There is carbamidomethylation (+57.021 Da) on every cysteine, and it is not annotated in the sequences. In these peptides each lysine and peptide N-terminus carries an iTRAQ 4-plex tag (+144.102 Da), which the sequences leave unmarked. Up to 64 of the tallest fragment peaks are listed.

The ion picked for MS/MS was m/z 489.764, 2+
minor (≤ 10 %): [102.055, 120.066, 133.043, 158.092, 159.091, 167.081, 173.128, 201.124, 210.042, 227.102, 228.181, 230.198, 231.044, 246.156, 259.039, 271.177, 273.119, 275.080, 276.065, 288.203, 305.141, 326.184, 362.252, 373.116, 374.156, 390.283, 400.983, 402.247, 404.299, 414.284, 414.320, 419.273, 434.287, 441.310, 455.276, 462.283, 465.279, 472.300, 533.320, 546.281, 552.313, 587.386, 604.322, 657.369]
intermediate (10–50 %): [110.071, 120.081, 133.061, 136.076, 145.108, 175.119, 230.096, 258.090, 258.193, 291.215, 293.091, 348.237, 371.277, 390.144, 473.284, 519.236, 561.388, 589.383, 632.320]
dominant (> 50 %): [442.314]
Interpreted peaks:
120.081  imm(F)
133.043  imm(C(cam))
133.061  y1
145.108  cleaved tag
230.096  int(PC-CO)
230.198  a1
258.090  int(PC)
258.193  b1
275.080  y2-H2O
276.065  y2-NH3
293.091  y2
371.277  b2
373.116  y3-NH3
390.144  y3
414.320  a3
442.314  b3
561.388  a4
589.383  b4
What it could be:
1. ILAFPCN (prob. 0.98)
Modifications: only the fixed ones; Molecular formula: C42[13C]3H71N10[15N]O11S; Calculated mass: 977.5126 Da; Bond coverage: 6 of 6; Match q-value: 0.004

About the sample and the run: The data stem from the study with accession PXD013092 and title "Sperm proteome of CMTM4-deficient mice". Taxon: Mus musculus. The sample: material: sperm; itraq mix: Cmtm4 knockout and wild type. The sample was digested using trypsin. Spectra from Q Exactive.